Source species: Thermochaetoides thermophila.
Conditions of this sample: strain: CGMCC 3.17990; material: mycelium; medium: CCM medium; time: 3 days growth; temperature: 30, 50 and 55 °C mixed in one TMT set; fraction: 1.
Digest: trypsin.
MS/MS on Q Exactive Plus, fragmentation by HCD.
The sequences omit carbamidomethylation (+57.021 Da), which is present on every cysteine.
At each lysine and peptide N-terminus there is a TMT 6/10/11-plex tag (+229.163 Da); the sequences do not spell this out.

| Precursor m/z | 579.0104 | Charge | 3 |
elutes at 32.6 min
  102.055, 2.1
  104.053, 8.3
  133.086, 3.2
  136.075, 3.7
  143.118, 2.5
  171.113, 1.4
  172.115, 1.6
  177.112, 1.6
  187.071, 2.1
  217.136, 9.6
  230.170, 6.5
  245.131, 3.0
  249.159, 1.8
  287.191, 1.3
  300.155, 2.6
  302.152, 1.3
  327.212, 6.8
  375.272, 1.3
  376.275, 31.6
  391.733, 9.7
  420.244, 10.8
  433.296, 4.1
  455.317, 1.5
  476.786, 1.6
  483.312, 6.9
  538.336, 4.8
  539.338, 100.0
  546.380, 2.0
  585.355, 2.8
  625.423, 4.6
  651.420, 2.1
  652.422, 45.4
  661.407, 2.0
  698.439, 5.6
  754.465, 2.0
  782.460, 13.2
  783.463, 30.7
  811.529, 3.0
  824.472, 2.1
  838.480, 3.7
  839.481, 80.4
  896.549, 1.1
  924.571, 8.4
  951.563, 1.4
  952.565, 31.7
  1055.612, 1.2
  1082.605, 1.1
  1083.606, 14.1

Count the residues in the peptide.
Number of residues: 12.

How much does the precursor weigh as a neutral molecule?
With 1.00728 as the proton mass, (m/z − 1.00728) × 3 = 1734.009 Da.

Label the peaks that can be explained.
539.338: y2, 839.481: b7, 652.422: y3, 952.565: b8, 376.275: y1, 783.463: y4, 1083.606: b9, 782.460: b6, 217.136: internal LM-CO, 924.571: a8, 104.053: imm. M, 483.312: b3, 230.170: intact tag, 136.075: imm. Y, 245.131: internal LM, 300.155: internal GLE, 143.118: internal GL-CO, 102.055: imm. E, 187.071: internal EG, 754.465: a6, 455.317: a3, 171.113: internal GL, 287.191: b1, 302.152: internal GLM, 1055.612: a9, 896.549: y5, 1082.605: y7

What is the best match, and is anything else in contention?
GPVGLEGLMIYK, probability 99%
Probably mixed in: GAVGALLVYDIGK/3 at m/z 578.69, with 433.296: y2, 546.380: y3, 585.355: b5, 661.407: y4, 698.439: b6, 824.472: y5